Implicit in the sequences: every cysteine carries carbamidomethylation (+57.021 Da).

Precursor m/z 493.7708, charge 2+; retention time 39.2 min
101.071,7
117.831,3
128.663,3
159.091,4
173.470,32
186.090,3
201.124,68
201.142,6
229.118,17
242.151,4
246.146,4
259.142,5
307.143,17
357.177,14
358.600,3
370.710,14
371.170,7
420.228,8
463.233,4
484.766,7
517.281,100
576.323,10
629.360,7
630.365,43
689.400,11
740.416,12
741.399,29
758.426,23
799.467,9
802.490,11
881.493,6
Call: DIQLPLCK 99%
Mods: only the fixed ones
Elemental formula: C43H75N11O13S
Calculated monoisotopic mass: 985.5267 Da
Precursor mass error: +0.4 ppm
Matched intensity: 70%
Source protein: Poly(A) binding protein Nab2 (nab2, B6K495)
Peptide ends: one end was not made by the enzyme
Marked peaks: 307.14 = y2+, 420.23 = y3+, 517.28 = y4+, 259.14 = y4++, 630.37 = y5+, 758.43 = y6+, 229.12 = b2+, 357.18 = b3+, 741.40 = y6-NH3+, 201.12 = a2+, 484.77 = precursor-H2O++, 242.15 = int(IQ), 101.07 = imm(Q)

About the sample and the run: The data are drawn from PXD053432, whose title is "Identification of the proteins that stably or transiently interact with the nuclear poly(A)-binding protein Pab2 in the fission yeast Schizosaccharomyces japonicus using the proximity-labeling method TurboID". The sample material stems from Schizosaccharomyces japonicus. Digested with trypsin. Spectra from Orbitrap Fusion, fragmentation method HCD.